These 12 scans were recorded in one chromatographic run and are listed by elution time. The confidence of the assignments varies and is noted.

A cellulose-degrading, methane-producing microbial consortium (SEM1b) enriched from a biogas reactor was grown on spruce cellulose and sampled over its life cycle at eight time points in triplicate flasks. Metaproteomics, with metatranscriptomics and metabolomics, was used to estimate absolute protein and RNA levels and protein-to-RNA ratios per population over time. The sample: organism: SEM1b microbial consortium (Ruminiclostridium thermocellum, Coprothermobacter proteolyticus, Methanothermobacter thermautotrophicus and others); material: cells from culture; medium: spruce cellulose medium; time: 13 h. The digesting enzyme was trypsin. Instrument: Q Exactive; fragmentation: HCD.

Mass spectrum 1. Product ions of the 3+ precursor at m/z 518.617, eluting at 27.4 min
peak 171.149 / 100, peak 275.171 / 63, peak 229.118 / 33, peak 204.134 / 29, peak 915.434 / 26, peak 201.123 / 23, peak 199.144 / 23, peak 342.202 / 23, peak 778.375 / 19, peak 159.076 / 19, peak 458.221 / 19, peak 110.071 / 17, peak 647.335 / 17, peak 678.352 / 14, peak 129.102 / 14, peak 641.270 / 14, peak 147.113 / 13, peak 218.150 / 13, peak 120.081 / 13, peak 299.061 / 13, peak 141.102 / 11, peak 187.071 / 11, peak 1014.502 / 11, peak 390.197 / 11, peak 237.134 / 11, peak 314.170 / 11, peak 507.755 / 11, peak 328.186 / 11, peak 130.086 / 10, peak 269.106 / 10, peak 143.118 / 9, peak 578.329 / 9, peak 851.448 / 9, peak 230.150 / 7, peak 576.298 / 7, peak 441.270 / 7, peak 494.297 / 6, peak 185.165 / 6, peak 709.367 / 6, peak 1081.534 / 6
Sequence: VVDLIVHMASVD(+57.02)AK
Match confidence: moderate, 70%
Peak assignments: 171.15 a2, 229.12 internal DL, 915.43 y8, 201.12 y2-NH3, 199.14 b2, 342.20 internal DLI, 778.38 y7, 159.08 internal AS, 458.22 y8²⁺, 110.07 immonium H, 647.34 y6, 678.35 y12²⁺, 129.10 y1-H2O, 147.11 y1, 218.15 y2, 1014.50 y9, 390.20 y3, 237.13 internal VH, 314.17 b3, 507.76 y9²⁺, 328.19 internal VDL, 130.09 y1-NH3, 269.11 internal HM, 576.30 y5, 441.27 internal VDLI

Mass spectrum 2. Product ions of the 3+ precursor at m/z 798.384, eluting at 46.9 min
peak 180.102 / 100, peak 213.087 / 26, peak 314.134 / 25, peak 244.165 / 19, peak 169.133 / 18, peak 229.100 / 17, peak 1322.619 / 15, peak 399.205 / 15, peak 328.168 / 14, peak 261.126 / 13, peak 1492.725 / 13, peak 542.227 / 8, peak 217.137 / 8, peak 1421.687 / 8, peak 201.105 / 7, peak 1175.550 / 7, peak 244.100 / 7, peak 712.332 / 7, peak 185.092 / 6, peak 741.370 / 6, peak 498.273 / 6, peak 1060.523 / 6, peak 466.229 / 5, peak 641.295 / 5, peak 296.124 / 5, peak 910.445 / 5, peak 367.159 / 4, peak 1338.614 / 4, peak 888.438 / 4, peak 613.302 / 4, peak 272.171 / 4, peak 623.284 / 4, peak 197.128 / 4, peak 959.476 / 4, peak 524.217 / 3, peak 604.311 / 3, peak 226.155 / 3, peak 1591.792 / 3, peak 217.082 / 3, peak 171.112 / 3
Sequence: LM(+15.99)PN(+0.98)TPMVAVFDTAFHQTMPK
Match confidence: high, 85%
Other possibilities: LM(+15.99)PNTPMVAVFDTAFHQTMPK selected as M+1 [very low, 10%]
Peak assignments under the best match: 314.13 internal PN(+0.98)T, 244.17 y2, 1322.62 y11, 399.21 internal PMVA, 328.17 internal PMV, 261.13 b2, 1492.73 y13, 542.23 internal PN(+0.98)TPM, 1421.69 y12, 1175.55 y10, 741.37 y6, 498.27 internal PMVAV, 1060.52 y9, 641.30 internal PN(+0.98)TPMV, 296.12 internal PN(+0.98)T-H2O, 910.45 y16²⁺, 888.44 y7, 197.13 b2-CH4SO, 959.48 y8, 604.31 y5, 226.16 y2-H2O, 1591.79 y14

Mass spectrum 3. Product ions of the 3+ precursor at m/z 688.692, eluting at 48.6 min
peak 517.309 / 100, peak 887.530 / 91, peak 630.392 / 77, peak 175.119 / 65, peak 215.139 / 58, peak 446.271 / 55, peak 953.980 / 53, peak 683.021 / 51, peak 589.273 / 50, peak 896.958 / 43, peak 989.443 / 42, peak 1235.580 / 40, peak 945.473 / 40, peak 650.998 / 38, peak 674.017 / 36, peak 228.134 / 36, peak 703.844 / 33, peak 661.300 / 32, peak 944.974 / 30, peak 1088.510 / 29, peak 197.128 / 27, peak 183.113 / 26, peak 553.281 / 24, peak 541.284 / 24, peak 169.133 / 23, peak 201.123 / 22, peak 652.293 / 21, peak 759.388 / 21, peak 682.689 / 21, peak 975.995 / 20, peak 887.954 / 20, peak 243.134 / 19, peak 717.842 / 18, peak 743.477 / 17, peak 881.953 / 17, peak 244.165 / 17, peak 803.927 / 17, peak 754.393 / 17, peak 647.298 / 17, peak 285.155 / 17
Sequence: INGEVITPSLDGSILAGITR with a calcium ion in place of two protons (+37.947 Da); the site is not settled
Match confidence: low, 40%
Peak assignments: 517.31 y5, 887.53 y9, 630.39 y6, 175.12 y1, 215.14 internal IT, 446.27 y4, 683.02 p-NH3³⁺, 651.00 y19³⁺, 228.13 b2, 197.13 internal IT-H2O, 183.11 internal SL-H2O, 201.12 internal SL, 682.69 p-H2O³⁺, 976.00 y19²⁺, 743.48 y7, 881.95 y17-NH3²⁺, 285.16 b3

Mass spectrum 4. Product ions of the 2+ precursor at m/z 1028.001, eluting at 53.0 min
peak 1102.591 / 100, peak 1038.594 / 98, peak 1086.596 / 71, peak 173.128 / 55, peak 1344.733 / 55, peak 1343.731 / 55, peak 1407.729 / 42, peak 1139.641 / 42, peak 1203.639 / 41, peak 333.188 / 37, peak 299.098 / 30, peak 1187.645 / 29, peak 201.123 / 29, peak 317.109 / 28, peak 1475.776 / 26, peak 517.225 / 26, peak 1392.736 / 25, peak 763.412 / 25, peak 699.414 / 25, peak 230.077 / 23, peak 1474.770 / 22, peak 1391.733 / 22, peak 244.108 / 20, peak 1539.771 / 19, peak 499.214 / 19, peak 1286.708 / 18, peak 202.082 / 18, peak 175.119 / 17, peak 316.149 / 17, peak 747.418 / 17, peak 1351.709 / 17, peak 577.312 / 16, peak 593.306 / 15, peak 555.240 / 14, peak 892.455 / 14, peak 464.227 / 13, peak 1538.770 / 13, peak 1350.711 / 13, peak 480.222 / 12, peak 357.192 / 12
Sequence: SIEN(+0.98)SMGFTPLEGIIMGTR selected as M+1
Match confidence: high, 90%
Peak assignments: 1086.60 y10, 173.13 a2, 333.19 y3, 1187.65 y11, 201.12 b2, 1392.74 y13+i, 1391.73 y13, 175.12 y1, 747.42 y7, 577.31 y5, 464.23 y4

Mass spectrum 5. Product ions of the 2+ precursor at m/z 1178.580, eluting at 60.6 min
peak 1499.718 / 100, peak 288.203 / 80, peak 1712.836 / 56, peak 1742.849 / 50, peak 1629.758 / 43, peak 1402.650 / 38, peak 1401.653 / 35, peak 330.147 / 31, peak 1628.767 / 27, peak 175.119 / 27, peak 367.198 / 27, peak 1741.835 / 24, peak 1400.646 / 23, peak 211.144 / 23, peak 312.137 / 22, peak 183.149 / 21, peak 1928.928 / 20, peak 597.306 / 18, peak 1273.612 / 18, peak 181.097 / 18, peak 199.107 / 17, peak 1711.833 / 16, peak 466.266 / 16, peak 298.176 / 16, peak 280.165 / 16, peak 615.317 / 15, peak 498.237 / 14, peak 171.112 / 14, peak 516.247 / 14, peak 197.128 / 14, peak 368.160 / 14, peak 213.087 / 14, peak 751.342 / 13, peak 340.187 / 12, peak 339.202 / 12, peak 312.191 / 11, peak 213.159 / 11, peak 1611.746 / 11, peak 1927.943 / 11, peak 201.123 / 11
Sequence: MPTVSVIEPEGTYLAW(+31.99)FDIR
Match confidence: moderate, 80%
Peak assignments: 1499.72 y12, 288.20 y2, 1742.85 y14+i, 1629.76 y13+i, 1402.65 y11, 330.15 b3, 1628.77 y13, 175.12 y1, 1741.84 y14, 312.14 b3-H2O, 597.31 b6-H2O, 1273.61 y10, 181.10 internal PT-H2O, 199.11 internal PT, 298.18 internal PTV, 280.17 internal PTV-H2O, 615.32 b6, 498.24 b5-H2O, 171.11 internal PT-CO, 516.25 b5, 751.34 y5-NH3, 340.19 internal IEP, 213.16 internal VI, 1611.75 y13-NH3, 1927.94 y16, 201.12 internal TV

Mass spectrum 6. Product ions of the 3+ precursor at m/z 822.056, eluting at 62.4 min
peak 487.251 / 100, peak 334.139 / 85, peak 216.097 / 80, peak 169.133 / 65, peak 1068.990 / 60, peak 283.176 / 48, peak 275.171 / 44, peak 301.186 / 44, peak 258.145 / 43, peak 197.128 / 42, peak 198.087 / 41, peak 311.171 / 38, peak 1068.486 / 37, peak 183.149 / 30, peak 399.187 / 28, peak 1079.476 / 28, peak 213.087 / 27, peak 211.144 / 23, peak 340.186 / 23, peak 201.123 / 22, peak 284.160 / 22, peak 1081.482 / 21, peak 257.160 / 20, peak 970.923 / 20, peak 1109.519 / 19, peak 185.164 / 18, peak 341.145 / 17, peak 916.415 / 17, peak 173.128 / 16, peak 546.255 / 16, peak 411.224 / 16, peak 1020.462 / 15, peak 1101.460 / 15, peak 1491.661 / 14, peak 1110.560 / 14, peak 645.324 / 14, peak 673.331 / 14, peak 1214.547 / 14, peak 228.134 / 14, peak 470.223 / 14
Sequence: AGSLPVSDFVNYIYENWPDQK + a sodium ion in place of a proton (+21.982 Da) (site open)
Match confidence: low, 40%
Peak assignments: 487.25 y4, 216.10 b3, 1068.99 y17²⁺+i, 275.17 y2, 258.15 y2-NH3, 198.09 b3-H2O, 311.17 b4-H2O, 1068.49 y17²⁺, 399.19 internal PVSD, 284.16 internal PVS, 257.16 y2-H2O, 341.15 internal PDQ, 546.26 internal PVSDF, 1101.46 y8, 1491.66 y11, 645.32 internal PVSDFV, 673.33 y5, 1214.55 y9, 470.22 y4-NH3

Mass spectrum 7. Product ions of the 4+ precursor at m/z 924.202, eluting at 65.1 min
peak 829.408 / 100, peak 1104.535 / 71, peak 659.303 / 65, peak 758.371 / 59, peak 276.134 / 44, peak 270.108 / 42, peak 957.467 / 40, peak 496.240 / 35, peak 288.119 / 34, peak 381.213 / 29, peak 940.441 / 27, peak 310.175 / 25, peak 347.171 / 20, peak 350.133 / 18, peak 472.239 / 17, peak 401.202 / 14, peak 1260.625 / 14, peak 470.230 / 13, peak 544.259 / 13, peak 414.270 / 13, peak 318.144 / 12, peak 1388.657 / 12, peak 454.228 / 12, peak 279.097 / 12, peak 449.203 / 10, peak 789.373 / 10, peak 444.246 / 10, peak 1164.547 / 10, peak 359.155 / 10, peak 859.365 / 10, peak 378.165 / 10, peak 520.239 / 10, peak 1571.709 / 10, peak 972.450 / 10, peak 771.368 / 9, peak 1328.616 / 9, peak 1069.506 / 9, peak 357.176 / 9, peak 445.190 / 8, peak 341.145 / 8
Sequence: GTEIASTFLNQGADIIYHASGASGAGVFQAVYDAYK selected as M+1
Match confidence: low, 55%
Other possibilities: GTEIASTFLNQ(+0.98)GADIIYHASGASGAGVFQAVYDAYK [very low, 15%]; GTEIASTFLN(+0.98)QGADIIYHASGASGAGVFQAVYDAYK [very low, 15%]
Peak assignments under the best match: 829.41 y7, 1104.54 y9, 659.30 y5, 758.37 y6, 276.13 internal FQ, 270.11 b3-H2O, 957.47 y8, 496.24 y4, 288.12 b3, 381.21 y3, 940.44 y8-NH3, 310.18 y2, 347.17 internal FQA, 350.13 internal YDA, 472.24 b5, 401.20 b4, 1260.63 y11, 470.23 y8-H2O²⁺, 544.26 y9-NH3²⁺, 454.23 b5-H2O, 279.10 internal YD, 449.20 internal AVYD, 789.37 b8-H2O, 444.25 a5, 378.17 internal VYD, 357.18 internal GADI

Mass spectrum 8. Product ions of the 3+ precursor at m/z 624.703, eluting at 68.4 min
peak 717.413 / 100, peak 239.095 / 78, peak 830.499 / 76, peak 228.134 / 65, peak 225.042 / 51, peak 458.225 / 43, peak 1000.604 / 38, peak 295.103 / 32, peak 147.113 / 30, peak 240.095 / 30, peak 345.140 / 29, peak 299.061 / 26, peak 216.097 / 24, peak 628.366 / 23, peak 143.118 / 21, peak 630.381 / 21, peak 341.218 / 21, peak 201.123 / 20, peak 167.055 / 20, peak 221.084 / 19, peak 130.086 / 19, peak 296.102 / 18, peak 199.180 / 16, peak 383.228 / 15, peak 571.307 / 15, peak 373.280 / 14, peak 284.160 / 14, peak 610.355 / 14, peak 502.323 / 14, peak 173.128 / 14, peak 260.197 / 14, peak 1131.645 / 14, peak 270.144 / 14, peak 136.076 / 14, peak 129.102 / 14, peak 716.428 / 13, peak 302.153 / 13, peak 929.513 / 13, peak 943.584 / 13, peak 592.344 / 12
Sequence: VQLSTVLMGIISQQ(+0.98)LIK
Match confidence: high, 90%
Other possibilities: VQLSTVLMGIISQ(+0.98)QLIK [very low, 5%]
Peak assignments under the best match: 717.41 y6, 830.50 y7, 228.13 b2, 458.23 internal ISQQ(+0.98), 1000.60 y9, 147.11 y1, 345.14 internal SQQ(+0.98), 216.10 internal SQ, 628.37 b6, 630.38 y5, 341.22 b3, 201.12 internal LS, 130.09 y1-NH3, 373.28 y3, 610.36 b6-H2O, 502.32 y4, 173.13 internal LS-CO, 260.20 y2, 1131.65 y10, 129.10 y1-H2O, 302.15 internal LMG, 929.51 b9, 943.58 y8

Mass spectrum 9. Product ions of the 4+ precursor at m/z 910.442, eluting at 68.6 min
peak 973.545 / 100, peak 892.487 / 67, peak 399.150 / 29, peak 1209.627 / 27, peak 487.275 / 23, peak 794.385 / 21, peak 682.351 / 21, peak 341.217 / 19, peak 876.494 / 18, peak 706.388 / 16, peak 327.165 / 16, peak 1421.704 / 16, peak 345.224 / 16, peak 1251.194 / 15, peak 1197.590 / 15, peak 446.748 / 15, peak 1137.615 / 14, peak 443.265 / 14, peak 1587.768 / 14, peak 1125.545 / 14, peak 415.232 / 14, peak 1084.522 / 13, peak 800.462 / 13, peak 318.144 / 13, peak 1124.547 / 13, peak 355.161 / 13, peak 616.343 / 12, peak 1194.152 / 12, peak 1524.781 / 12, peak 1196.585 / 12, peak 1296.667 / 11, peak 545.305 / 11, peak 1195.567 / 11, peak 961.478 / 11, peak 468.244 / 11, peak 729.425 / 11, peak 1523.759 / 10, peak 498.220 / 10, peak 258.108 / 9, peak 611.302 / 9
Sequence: YAMTASSSPGISLM(+15.99)QEALSYMAGAEVPGLFVDAVR selected as M+3
Match confidence: very low, 20%
Other possibilities: YAM(+15.99)TASSSPGISLMQEALSYMAGAEVPGLFVDAVR selected as M+3 [very low, 20%]; YAMTASSSPGISLMQEALSYM(+15.99)AGAEVPGLFVDAVR selected as M+3 [very low, 15%]; YAMTASSSP(+15.99)GISLMQEALSYMAGAEVPGLFVDAVR selected as M+3 [very low, 5%]
Peak assignments under the best match: 973.55 y9, 487.28 y9²⁺, 876.49 y8, 706.39 y6, 345.22 y3, 415.23 internal PGLF, 258.11 internal GAE

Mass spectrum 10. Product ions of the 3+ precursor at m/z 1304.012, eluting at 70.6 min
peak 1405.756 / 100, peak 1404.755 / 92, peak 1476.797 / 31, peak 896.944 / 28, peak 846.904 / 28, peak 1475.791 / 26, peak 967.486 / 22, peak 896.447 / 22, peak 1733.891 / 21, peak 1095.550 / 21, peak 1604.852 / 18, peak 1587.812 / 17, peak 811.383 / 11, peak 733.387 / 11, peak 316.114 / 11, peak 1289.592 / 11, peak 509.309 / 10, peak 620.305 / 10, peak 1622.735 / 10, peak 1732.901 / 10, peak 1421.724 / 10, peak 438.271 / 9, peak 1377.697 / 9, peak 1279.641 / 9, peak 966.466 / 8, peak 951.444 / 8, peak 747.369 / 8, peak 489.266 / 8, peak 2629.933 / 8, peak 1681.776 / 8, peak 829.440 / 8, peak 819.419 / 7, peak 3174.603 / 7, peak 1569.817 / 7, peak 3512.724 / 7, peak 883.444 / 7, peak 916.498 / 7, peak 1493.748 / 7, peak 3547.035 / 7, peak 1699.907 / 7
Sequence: LGYSLNSTDKAQVDEAVASLIEQAPLVQAYLMDQVK selected as M+2
Match confidence: low, 50%
Other possibilities: LGYSLNSTDKAQVDEAVASLIEQ(+0.98)APLVQAYLMDQVK selected as M+1 [low, 40%]
Peak assignments under the best match: 1405.76 y12+i, 1404.76 y12, 1476.80 y13+i, 846.90 b16²⁺, 1475.79 y13, 967.49 y8, 896.45 y7, 1733.89 y15+i, 1095.55 y9, 811.38 b15²⁺, 733.39 y6, 316.11 internal DEA, 509.31 internal PLVQA, 620.31 y5, 1732.90 y15, 438.27 internal PLVQ, 1377.70 b13, 966.47 b19-H2O²⁺, 951.44 b9, 489.27 y4

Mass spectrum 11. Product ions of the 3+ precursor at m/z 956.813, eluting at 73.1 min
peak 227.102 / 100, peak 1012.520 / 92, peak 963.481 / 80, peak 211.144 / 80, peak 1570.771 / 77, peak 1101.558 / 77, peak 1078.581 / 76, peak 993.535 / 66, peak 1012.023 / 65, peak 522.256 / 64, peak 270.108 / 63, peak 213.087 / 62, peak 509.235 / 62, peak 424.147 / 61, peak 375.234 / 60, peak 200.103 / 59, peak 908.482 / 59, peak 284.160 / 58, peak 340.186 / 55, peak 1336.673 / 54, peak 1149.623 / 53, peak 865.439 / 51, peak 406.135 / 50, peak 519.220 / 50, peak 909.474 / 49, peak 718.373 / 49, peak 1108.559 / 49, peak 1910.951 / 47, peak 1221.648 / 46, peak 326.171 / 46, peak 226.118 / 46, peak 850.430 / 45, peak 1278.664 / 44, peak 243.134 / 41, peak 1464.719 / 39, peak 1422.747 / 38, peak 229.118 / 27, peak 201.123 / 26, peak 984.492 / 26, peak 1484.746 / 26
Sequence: GNGPDLIYLP(+15.99)ELSFDIDKFVEDVTR
Match confidence: very low, 35%
Peak assignments: 963.48 y16²⁺, 1570.77 y13, 1101.56 y18²⁺, 993.54 y8, 270.11 internal GPD, 424.15 b5-NH3, 375.23 y3, 1336.67 y11, 865.44 y7, 718.37 y6, 1108.56 y9, 1221.65 y10, 326.17 internal PDL

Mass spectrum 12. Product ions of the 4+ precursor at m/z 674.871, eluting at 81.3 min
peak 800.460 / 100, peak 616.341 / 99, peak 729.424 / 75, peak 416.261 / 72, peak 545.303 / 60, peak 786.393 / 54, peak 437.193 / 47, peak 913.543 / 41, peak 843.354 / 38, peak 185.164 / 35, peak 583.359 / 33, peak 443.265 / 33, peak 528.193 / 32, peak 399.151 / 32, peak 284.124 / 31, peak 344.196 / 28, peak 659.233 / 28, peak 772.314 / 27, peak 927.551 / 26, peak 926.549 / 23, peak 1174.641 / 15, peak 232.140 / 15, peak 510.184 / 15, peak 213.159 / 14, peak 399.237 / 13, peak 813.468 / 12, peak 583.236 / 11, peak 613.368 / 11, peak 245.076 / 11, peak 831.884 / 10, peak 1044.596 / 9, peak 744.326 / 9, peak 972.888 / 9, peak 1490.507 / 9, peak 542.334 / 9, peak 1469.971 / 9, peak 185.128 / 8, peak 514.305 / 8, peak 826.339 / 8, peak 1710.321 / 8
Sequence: VLWIAPVFVVPGEDEMLALAEGALR selected as M+1
Match confidence: very high, 99%
Peak assignments: 800.46 y8, 616.34 y6, 729.42 y7, 416.26 y4, 545.30 y5, 786.39 y15²⁺, 913.54 y9, 185.16 a2, 583.36 b5, 443.27 internal PVFV, 528.19 internal PGEDE, 399.15 internal PGED, 284.12 internal PGE, 344.20 internal PVF, 659.23 internal PGEDEM, 927.55 b8+i, 926.55 b8, 213.16 b2, 399.24 b3, 245.08 internal ED, 542.33 internal PVFVV, 185.13 internal IA